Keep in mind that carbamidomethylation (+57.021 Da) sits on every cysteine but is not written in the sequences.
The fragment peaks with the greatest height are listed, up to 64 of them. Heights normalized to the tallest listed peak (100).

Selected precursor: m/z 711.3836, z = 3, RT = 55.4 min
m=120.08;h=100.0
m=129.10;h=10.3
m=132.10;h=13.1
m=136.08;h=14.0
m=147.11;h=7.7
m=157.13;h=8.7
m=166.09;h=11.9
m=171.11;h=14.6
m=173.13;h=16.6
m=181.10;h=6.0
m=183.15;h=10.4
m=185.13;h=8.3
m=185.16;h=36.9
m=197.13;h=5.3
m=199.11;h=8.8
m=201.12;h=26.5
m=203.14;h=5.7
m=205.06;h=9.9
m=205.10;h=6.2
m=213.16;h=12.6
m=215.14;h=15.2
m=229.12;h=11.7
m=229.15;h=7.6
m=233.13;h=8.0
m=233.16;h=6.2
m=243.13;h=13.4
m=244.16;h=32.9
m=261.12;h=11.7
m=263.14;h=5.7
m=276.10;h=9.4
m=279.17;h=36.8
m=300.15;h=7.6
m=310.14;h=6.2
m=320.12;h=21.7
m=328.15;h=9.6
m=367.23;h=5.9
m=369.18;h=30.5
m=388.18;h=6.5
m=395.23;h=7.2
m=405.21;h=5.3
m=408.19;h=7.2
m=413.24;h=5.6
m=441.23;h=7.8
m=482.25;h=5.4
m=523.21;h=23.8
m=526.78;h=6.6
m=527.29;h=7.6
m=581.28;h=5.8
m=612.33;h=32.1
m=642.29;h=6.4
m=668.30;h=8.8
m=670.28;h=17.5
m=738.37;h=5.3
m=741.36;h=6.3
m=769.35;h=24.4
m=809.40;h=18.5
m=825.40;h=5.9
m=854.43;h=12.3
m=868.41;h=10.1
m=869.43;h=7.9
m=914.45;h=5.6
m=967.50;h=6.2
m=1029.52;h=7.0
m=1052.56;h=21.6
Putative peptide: VIPYFDFVVPTELPGVDPK [high, 90%]
Elemental formula: C104H154N20O28
Calculated mass: 2131.1241 Da
Error: +2.3 ppm
Intensity explained: 48%
Backbone bonds with an ion: 5 of 18
Peak annotations:
| m/z | ion |
|---|---|
| 147.11 | y1 |
| 244.16 | y2 |
| 612.33 | y6 |
| 1052.56 | y10 |
| 526.78 | y10^2 |
| 213.16 | b2 |
| 129.10 | y1-H2O |
| 441.23 | y4-NH3 |
| 185.16 | a2 |
| 310.14 | internal-PTE-H2O |
| 328.15 | internal-PTE |
| 367.23 | internal-LPGV |
| 369.18 | internal-PGVD |
| 408.19 | internal-PYF |
| 523.21 | internal-PYFD |
| 670.28 | internal-PYFDF |
| 769.35 | internal-PYFDFV |
| 120.08 | immonium F |
| 136.08 | immonium Y |
| 527.29 | y10^2 13C |

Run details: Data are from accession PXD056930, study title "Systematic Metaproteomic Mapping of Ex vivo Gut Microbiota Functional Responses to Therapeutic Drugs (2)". Conditions of this sample: organism: human gut metagenome; material: feces (ex vivo cultured gut microbiota). Protease used: trypsin. Measured on Orbitrap Exploris 480 (HCD).